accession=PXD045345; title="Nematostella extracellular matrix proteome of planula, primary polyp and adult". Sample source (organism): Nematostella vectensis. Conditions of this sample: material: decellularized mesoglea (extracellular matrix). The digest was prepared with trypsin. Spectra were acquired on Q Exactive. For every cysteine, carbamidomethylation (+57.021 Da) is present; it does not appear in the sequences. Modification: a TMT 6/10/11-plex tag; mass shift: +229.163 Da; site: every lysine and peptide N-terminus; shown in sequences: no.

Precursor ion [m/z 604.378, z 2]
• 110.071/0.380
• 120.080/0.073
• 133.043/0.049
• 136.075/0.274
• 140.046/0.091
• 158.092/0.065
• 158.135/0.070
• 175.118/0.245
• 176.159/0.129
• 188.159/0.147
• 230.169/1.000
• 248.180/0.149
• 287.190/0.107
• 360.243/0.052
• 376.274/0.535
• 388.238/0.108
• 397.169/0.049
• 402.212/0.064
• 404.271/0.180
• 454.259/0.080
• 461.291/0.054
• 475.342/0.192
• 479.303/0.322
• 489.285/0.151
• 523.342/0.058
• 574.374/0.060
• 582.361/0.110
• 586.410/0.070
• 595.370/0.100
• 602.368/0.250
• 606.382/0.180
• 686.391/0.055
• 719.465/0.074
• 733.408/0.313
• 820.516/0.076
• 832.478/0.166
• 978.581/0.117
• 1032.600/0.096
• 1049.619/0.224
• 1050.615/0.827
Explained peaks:
| m/z | ion |
|---|---|
| 376.274 | y1 |
| 475.342 | y2 |
| 606.382 | y3 |
| 719.465 | y4 |
| 820.516 | y5 |
| 287.190 | b1 |
| 388.238 | b2 |
| 489.285 | b3 |
| 602.368 | b4 |
| 733.408 | b5 |
| 832.478 | b6 |
| 574.374 | a4 |
| 595.370 | precursor-H2O 2+ |
| 230.169 | tag ion |
Plausible peptides:
  GTTLMVK, 99%
PTMs: only the fixed ones
Calculated mass: 1206.7412 Da
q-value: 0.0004
Protein: Trafficking protein particle complex subunit 5 (NEMVEDRAFT_v1g173499, A7SRF2)
Protein positions: 168-174
Organism: Nematostella vectensis
Precursor neutral mass: 1206.741 Da
Order not shown by the fragments: none